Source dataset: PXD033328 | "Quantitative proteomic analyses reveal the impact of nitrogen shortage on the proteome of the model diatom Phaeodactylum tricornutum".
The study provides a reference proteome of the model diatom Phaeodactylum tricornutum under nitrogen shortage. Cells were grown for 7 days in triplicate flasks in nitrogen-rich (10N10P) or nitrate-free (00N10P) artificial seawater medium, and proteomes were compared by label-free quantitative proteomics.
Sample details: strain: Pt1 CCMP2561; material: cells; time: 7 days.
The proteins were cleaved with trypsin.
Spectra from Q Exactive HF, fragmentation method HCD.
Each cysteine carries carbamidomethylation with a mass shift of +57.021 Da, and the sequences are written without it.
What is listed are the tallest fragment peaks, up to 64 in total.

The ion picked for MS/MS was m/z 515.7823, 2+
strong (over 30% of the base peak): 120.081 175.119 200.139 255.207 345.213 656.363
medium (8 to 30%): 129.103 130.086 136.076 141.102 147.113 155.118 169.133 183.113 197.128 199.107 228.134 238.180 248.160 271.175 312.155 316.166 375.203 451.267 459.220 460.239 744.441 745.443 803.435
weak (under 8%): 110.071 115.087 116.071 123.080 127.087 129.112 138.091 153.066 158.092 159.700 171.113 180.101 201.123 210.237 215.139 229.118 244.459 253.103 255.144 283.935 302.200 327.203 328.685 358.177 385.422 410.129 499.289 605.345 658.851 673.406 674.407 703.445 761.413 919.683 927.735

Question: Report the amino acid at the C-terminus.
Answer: K (lysine).

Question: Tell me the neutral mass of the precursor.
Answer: Subtract 1.00728 from the m/z and multiply the result by 2: 1029.550 Da.

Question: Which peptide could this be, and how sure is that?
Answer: NLFPVDPTK (prob. 0.99)

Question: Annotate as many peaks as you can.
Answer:
* 120.08 = immonium F
* 129.10 = y1-H2O
* 130.09 = y1-NH3
* 147.11 = y1
* 169.13 = internal PV-CO
* 171.11 = internal PT-CO
* 197.13 = internal PV
* 199.11 = internal PT
* 200.14 = a2
* 228.13 = b2
* 248.16 = y2
* 312.16 = internal PVD
* 327.20 = y3-H2O
* 328.69 = y6++
* 345.21 = y3
* 358.18 = b3-NH3
* 375.20 = b3
* 460.24 = y4
* 656.36 = y6
* 803.44 = y7

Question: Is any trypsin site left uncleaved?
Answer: No, none.